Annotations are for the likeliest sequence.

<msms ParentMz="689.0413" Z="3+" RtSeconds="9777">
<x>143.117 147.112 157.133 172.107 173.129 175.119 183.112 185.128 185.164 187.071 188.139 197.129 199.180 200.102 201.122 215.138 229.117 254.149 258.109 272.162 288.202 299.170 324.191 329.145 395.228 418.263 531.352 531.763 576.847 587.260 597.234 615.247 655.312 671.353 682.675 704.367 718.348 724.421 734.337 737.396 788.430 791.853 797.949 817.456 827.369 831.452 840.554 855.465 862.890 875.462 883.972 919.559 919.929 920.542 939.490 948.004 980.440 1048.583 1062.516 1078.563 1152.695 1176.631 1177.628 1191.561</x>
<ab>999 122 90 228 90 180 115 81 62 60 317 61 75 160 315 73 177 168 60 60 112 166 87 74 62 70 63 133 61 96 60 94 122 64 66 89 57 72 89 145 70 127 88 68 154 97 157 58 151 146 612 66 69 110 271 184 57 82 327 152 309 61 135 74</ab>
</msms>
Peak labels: 147.112 is y1; 418.263 is y4; 531.352 is y5; 840.554 is y8; 1152.695 is y11; 576.847 is y11^2; 724.421 is y14^2; 797.949 is y15^2; 855.465 is y16^2; 883.972 is y17^2; 948.004 is y18^2; 299.170 is b2; 718.348 is b13^2; 201.122 is y4-NH3^2; 875.462 is y17-NH3^2; 939.490 is y18-NH3^2; 143.117 is a1; 157.133 is IA-CO internal; 185.128 is IA internal
Candidate peptides:
1) (+57.02)-LQGDFASHPSQPLVIASLK - moderate
Neutral mass: 2064.102 Da

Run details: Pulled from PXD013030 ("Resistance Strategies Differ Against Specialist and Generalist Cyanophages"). Sample conditions: organism: Synechococcus; treatment: cyanophage infection. Proteins were proteolysed with trypsin. MS2 spectra: HCD, acquired on Q Exactive.